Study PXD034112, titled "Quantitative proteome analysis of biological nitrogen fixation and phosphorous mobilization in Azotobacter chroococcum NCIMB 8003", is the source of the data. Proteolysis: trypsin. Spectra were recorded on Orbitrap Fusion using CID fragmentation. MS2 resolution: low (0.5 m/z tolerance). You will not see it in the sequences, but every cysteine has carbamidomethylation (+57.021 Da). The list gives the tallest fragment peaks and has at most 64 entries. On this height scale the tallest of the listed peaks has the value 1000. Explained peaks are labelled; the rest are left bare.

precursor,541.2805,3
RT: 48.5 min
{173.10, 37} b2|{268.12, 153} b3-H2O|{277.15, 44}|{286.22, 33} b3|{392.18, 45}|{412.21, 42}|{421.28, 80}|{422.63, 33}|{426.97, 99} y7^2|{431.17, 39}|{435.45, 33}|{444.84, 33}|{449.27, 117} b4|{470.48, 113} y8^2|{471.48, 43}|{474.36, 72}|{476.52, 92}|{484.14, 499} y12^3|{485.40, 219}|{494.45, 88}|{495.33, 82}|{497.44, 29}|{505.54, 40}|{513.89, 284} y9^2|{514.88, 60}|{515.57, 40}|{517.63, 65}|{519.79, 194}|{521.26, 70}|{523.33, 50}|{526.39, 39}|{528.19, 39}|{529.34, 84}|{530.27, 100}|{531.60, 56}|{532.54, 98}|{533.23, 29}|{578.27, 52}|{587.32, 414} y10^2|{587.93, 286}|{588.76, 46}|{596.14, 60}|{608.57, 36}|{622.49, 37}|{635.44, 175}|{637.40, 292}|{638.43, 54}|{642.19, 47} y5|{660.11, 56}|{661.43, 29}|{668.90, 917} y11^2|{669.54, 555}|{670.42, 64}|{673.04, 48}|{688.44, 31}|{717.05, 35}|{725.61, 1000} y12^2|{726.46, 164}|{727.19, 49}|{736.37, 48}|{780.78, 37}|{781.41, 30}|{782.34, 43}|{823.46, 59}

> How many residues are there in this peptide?
It contains 14 residues.

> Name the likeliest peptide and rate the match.
ATIYFSSPLM[Oxidation]PHNK
Estimated confidence: 99%
Close rivals: none

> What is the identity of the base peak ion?
Peak at m/z 725.61, assigned y12^2: the last 12 residues (IYFSSPLMPHNK), charge 2+.

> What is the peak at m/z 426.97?
m/z 426.97 = y7^2; the last 7 residues (PLMPHNK), charge 2+.